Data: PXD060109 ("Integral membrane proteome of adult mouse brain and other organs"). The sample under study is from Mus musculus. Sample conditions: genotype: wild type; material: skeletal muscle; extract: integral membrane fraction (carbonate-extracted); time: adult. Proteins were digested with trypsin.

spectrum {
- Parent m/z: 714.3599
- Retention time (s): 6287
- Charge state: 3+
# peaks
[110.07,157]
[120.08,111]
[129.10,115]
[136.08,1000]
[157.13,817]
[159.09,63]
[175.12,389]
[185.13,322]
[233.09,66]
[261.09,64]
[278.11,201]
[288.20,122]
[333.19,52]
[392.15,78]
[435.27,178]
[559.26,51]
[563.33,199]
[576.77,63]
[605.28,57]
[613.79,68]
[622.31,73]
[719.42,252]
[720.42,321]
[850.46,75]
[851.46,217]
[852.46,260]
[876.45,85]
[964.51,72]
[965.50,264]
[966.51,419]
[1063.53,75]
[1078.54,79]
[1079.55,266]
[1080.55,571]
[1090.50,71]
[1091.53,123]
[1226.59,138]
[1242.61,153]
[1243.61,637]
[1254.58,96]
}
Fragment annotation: 333.19 [y2]; 876.45 [y7]; 576.77 [b10^2+]; 129.10 [y1-H2O]; 110.07 [imm(H)]; 120.08 [imm(F)]; 159.09 [imm(W)]
Putative peptide: HSTFHGEDKLISVEDLWK
Assignment confidence: 60%